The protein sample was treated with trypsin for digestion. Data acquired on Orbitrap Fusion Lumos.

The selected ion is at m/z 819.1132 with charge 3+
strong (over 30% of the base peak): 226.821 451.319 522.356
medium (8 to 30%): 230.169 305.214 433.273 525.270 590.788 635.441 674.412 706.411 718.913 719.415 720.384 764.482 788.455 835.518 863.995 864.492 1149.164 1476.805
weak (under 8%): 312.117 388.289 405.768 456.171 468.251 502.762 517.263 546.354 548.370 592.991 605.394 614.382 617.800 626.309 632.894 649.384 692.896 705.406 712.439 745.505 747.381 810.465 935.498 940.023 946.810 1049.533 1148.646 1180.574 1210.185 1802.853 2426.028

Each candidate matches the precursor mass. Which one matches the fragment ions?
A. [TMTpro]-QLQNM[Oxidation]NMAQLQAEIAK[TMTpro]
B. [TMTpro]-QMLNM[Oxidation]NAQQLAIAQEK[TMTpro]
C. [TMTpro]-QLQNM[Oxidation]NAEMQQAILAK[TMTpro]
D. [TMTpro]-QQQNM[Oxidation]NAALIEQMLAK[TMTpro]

It is A, [TMTpro]-QLQNM[Oxidation]NMAQLQAEIAK[TMTpro]. Tally of matched b and y ions: 12 for A, 2 for B, 9 for C and 4 for D.

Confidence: 99%
Peak assignments: [(305.214, "whole tag"), (433.273, "b1"), (451.319, "y1"), (522.356, "y2"), (546.354, "b2"), (635.441, "y3"), (674.412, "b3"), (764.482, "y4"), (788.455, "b4"), (835.518, "y5"), (935.498, "b5"), (1049.533, "b6"), (1180.574, "b7")]